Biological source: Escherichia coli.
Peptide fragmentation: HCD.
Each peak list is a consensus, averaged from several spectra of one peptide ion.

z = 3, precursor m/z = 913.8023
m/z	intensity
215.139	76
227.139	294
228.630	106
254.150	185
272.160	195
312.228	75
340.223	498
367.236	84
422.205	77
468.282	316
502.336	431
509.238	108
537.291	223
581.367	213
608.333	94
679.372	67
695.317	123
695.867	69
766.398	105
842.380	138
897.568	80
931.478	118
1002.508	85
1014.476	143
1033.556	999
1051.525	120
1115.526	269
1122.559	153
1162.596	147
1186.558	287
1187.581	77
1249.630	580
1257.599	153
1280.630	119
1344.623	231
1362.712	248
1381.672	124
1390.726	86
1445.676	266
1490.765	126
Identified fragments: 537.291 is y4, 608.333 is y5, 679.372 is y6, 766.398 is y7, 1033.556 is y10, 1162.596 is y11, 1362.712 is y13, 1249.630 is b10, 1490.765 is b12, 254.150 is internal LSA-H2O, 272.160 is internal LSA
Proposed peptide: N[+0.9840]FWKLN[+0.9840]M[+15.9949]ALLQISEPGLSAAPHQR
How sure: high
Elemental formula: C123H191N33O36S; Theoretical neutral mass: 2738.3850 Da; Matched intensity: 38%; Bonds covered: 9 of 23